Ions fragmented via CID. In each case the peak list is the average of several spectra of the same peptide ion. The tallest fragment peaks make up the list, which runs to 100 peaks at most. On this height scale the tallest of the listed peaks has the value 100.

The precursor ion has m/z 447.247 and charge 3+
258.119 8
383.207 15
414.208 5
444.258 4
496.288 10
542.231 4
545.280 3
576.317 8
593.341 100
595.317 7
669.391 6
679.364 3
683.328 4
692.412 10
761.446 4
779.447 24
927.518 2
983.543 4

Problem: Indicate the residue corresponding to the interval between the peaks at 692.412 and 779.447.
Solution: That is a gap of 87.035, so it matches serine (S) (residue mass 87.032).

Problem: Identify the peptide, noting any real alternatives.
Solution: AWVGFSVPLAHR (very high)

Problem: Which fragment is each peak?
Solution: 258.12: b2, 383.21: y3, 414.21: b4, 496.29: y4, 576.32: y5-17, 593.34: y5, 692.41: y6, 761.45: y7-18, 779.45: y7, 983.54: y9